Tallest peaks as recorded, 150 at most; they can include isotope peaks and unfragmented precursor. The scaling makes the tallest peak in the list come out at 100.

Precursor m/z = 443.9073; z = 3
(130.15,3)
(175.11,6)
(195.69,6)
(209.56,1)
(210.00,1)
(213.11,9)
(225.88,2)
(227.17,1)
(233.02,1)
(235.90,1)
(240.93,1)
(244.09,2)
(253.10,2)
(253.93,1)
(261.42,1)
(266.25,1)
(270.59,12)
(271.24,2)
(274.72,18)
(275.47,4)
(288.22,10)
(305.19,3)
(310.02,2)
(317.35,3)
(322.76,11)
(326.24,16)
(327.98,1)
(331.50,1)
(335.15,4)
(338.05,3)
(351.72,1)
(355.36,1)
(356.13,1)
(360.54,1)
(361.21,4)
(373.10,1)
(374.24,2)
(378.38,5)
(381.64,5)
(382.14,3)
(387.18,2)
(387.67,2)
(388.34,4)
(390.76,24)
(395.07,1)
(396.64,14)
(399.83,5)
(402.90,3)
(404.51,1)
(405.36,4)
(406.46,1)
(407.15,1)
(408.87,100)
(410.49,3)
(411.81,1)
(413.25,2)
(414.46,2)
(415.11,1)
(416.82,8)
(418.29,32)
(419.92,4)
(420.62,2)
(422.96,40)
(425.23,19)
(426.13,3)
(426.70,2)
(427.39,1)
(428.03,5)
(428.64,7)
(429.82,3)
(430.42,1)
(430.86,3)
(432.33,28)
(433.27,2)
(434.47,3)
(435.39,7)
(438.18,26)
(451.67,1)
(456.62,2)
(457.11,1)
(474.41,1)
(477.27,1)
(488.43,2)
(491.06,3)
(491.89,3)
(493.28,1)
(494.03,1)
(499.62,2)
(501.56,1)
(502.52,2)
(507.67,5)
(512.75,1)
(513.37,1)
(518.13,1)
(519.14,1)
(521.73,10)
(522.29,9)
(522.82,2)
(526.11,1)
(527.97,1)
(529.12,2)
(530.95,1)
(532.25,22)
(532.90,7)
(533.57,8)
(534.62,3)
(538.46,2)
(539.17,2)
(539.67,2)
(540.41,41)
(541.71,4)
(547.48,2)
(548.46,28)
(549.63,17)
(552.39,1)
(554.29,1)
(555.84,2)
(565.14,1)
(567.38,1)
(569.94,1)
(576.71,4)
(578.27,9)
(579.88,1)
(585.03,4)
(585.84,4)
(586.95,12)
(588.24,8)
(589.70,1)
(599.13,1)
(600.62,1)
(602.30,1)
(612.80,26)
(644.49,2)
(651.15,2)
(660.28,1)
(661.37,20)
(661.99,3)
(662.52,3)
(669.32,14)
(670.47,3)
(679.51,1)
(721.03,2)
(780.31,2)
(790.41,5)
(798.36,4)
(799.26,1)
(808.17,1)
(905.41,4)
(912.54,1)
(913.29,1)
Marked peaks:
ion	m/z
y1	175.11
y3 2+	213.11
y4 2+	270.59
y2	288.22
y5-H2O 2+	326.24
y5 2+	335.15
y6-H2O 2+	390.76
y6 2+	399.83
b1	418.29
y3	425.23
y3 iso1	426.13
precursor-H2O 3+	438.18
b6 2+	521.73
b2	532.25
y4	540.41
b7 2+	578.27
b3	661.37
y5	669.32
y5 iso1	670.47
b4	790.41
y6	798.36
y6 iso1	799.26
b5	905.41
First choice: [+304.2071]-INEEDHLR - confident
PTMs: a TMTpro tag on the N-terminus
Elemental formula: C50[13C]7H93N15[15N]2O19
Theoretical neutral mass: 1328.7009 Da
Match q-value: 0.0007
Protein match: Creatine kinase B-type (Ckb, Q04447)
Observed mass: 1328.700 Da

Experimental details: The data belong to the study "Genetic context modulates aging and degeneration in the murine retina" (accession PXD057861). This sample is of Mus musculus origin. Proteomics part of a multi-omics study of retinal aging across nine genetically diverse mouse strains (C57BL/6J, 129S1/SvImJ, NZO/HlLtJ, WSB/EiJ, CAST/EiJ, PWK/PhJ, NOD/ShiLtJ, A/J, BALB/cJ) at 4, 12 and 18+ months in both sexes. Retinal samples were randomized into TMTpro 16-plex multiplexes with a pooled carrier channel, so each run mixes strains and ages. Sample conditions: material: retina; mixed conditions: nine mouse strains at 4, 12 and 18 months, both sexes, plus pooled carrier channel. For digestion, trypsin was used. The mass spectrometer used was Orbitrap Eclipse, with CID as the fragmentation method. Fragment masses are of low resolution, good to about 0.5 m/z.